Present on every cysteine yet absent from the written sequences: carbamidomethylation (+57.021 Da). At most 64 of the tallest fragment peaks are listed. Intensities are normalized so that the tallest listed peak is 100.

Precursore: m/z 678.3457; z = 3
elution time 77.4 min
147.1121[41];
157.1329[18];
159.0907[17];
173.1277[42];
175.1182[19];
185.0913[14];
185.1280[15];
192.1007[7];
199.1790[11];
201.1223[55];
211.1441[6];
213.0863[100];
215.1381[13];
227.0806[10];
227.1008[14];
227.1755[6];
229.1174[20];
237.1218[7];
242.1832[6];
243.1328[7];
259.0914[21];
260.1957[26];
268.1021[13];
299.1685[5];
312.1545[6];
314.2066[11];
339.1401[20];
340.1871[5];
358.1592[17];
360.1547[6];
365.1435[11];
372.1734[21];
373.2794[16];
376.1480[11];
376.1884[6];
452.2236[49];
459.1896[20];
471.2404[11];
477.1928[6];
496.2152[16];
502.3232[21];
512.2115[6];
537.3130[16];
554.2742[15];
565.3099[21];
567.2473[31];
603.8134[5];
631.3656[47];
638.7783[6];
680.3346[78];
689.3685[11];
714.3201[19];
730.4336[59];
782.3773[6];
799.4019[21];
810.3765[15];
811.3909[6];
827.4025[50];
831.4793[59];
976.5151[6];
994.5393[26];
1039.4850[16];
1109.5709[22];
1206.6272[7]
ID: IANH[+15.9949]IDFPDYTVEELLK
P(correct): 75%
Fragment matches:
- 213.0863: internal PD
- 680.3346: b6
- 831.4793: y7
- 730.4336: y6
- 201.1223: internal TV
- 827.4025: b7
- 452.2236: b4
- 631.3656: y5
- 173.1277: internal TV-CO
- 147.1121: y1
- 994.5393: y8
- 260.1957: y2
- 1109.5709: y9
- 502.3232: y4
- 259.0914: internal EE
- 372.1734: internal EEL
- 799.4019: a7
- 565.3099: b5
- 229.1174: internal ID
- 339.1401: internal ANH[+15.9949]
- 157.1329: a2
- 358.1592: internal VEE
- 373.2794: y3
- 1039.4850: b9
- 496.2152: internal NH[+15.9949]ID
- 537.3130: a5
- 810.3765: b7-NH3
- 185.1280: b2
- 185.0913: internal PD-CO
- 215.1381: internal EL-CO
- 268.1021: internal NH[+15.9949]
- 199.1790: internal LL-CO
- 376.1480: internal PDY
- 471.2404: internal VEEL
- 243.1328: internal EL
- 1206.6272: y10
- 376.1884: internal IDF
- 227.1755: internal LL
- 360.1547: internal DFP
- 299.1685: b3
- 603.8134: y10²⁺

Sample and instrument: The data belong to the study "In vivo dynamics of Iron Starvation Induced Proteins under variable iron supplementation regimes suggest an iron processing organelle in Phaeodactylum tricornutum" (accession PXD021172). Taxon: Phaeodactylum tricornutum. Recorded for this sample: material: cells. The protease used was trypsin. The measurements were made on Q Exactive Plus.